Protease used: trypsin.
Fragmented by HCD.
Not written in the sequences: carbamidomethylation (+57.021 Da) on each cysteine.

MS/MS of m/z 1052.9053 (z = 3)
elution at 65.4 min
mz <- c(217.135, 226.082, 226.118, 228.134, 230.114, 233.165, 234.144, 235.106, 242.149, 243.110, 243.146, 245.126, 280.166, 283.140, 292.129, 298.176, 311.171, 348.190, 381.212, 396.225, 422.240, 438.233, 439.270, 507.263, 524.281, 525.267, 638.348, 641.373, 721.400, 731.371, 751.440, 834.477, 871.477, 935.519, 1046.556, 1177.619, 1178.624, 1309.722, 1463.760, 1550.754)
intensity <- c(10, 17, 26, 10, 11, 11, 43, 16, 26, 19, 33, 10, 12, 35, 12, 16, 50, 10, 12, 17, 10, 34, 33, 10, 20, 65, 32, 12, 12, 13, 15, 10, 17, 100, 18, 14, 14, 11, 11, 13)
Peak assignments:
y2 +SK: 234.144
y3 +F: 381.212
y4 +G: 438.233
y5 +S: 525.267
y6 +L: 638.348
y7 +L: 751.440
y9 +PS: 935.519
y11 +NQ: 1177.619
y14 +GTQ: 1463.760
y15 +S: 1550.754
y5-H2O: 507.263
y6-NH3(2+): 311.171
y10-NH3: 1046.556
int. QP: 226.118
int. TQ: 230.114
int. SF: 235.106
int. QL: 242.149
int. QN: 243.110
int. NK: 243.146
int. PSL-H2O: 280.166
int. PGQ: 283.140
int. SGF: 292.129
int. PSL: 298.176
int. SFL: 348.190
int. PGQL: 396.225
int. PGQLQ: 524.281
y11 M+1: 1178.624
Candidate: AIPVNKPGQLQSFLLSGTQNQPSLLSGFSK (0.90)
Precursor mass error: -1.2 ppm